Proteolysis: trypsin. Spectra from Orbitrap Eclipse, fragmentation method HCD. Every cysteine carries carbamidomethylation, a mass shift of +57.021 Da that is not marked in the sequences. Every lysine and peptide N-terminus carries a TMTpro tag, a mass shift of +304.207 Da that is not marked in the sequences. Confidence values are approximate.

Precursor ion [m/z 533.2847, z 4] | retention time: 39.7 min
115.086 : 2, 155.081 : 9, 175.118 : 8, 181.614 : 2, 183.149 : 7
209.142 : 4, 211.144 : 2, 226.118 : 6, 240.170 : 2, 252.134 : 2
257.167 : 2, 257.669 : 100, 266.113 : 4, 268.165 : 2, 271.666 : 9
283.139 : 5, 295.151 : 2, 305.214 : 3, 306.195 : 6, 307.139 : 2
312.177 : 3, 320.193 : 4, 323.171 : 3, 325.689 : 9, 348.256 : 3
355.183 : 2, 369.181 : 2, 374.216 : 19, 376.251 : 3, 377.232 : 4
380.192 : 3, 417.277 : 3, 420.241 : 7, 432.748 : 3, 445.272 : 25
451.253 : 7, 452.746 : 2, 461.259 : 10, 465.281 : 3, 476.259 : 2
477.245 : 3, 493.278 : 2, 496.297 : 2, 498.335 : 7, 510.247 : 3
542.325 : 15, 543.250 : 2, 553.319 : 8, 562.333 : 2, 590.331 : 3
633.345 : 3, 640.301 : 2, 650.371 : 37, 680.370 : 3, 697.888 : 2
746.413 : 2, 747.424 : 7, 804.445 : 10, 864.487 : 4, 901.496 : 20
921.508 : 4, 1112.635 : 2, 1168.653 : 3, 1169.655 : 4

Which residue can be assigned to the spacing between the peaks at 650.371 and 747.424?
Gap of 97.053 observed, consistent with residue mass 97.053 for proline (P).

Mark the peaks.
175.118 y1 +R, 312.177 y2 +H, 496.297 y4 +AL, 553.319 y5 +G, 650.371 y6 +P, 325.689 y6^2+, 747.424 y7 +P, 374.216 y7^2+, 804.445 y8 +G, 901.496 y9 +P, 451.253 y9^2+, 1168.653 y12 +GPL, 376.251 b1 +A, 543.250 b2 +S[+79.9663], 640.301 b3 +P, 295.151 y2-NH3, 633.345 y6-NH3, 445.272 b2-H3PO4, 542.325 b3-H3PO4, 864.487 b6-H3PO4, 921.508 b7-H3PO4, 348.256 a1, 155.081 int(GP), 183.149 int(PL-CO), 211.144 int(PL), 226.118 int(PQ), 252.134 int(PGP), 268.165 int(GPL), 283.139 int(PQG), 323.171 int(PPQ), 380.192 int(PPQG), 476.259 int(PGALH), 477.245 int(PPPQG), 493.278 int(PQGPL), 590.331 int(PPQGPL), 305.214 intact tag, 1169.655 y12 13C

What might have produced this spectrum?
1. AS[+79.9663]PPPQGPLPGPPGALHR (near certain, 99%)

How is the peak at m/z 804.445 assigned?
The annotation at m/z 804.445 is y8, which stands for the last 8 residues (GPPGALHR), charge 1+.

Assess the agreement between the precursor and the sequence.
Error -0.5 ppm vs. calculated m/z 533.2850.

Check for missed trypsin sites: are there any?
No.